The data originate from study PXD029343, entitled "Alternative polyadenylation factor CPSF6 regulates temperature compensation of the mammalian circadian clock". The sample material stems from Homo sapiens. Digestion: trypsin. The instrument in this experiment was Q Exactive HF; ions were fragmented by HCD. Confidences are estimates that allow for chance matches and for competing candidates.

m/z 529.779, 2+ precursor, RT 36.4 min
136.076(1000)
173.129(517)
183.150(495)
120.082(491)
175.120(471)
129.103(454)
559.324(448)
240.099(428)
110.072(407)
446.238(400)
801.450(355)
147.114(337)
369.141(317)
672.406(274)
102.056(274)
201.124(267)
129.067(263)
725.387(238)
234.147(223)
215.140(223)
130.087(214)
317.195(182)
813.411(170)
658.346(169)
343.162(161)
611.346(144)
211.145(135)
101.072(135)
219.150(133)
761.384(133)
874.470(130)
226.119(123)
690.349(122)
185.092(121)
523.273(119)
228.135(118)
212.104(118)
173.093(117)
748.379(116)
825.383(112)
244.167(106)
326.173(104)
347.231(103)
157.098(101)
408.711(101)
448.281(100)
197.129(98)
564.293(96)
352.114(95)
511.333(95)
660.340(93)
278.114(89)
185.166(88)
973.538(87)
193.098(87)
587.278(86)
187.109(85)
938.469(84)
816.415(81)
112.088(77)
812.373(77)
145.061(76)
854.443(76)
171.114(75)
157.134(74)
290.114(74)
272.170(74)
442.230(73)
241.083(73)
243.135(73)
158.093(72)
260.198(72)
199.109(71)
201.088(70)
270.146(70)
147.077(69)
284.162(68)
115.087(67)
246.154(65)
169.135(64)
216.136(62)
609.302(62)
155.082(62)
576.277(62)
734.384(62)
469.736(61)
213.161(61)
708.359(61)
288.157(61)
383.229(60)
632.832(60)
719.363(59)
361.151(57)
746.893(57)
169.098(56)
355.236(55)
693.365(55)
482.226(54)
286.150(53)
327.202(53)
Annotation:
- 101.072: immonium Q
- 102.056: a1
- 112.088: immonium R-NH3
- 158.093: y1-NH3
- 175.120: y1
- 240.099: b2-H2O
- 241.083: b2-NH3
- 246.154: y2
- 317.195: y3
- 369.141: b3-H2O
- 446.238: y4
- 482.226: b4-H2O
- 559.324: y5
- 672.406: y6
- 801.450: y7
Ranked matches:
1. EQELLEAAR (prob. 99%)
Elemental formula: C44H75N13O17 | Explained intensity: 24% | Bond coverage: 7 of 8 | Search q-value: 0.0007 | Protein: Ankyrin repeat and SAM domain-containing protein 1A (ANKS1A, Q92625) | Location: 4-12 | Stretches of unproven order: E1-Q2
Likely interfering peptide: DGYNYTLSK (2+, m/z 530.75): y1 147.114, y2 234.147, y3 347.231, y4 448.281, y5 611.346, y6 725.387